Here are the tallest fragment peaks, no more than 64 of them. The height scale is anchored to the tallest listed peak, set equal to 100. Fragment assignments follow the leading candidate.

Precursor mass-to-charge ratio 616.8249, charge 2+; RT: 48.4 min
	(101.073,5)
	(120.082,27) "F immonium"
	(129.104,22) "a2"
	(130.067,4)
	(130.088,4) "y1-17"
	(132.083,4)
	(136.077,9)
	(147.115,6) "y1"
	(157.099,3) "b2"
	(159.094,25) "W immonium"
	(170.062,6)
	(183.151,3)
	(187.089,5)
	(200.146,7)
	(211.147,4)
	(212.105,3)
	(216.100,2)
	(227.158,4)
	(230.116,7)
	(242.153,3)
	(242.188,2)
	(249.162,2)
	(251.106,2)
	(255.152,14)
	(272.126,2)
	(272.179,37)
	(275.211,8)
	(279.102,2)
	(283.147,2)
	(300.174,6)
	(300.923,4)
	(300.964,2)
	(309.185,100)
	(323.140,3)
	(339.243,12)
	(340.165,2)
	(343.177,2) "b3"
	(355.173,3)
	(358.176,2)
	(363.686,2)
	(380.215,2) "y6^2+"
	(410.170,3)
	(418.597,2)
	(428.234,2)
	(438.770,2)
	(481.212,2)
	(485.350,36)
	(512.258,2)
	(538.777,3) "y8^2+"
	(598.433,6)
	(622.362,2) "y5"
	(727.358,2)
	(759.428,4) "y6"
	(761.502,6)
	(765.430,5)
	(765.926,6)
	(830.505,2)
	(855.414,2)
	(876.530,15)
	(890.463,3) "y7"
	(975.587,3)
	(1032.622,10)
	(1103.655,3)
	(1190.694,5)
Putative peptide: GVWMHFINTK (near certain, 99%)
Mods: none
Chemical formula: C58H85N15O13S
Calculated monoisotopic mass: 1231.6172 Da
Intensity explained: 21%
Cleavages seen: 5 of 9
Measured neutral mass: 1231.635 Da

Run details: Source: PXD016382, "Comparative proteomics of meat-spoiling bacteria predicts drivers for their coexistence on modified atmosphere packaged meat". Sample details: material: bacterial cells; medium: meat simulation medium; time: exponential growth phase. Protease for the digest: trypsin. Mass spectrometer: Q Exactive HF-X. Fragmentation method: HCD.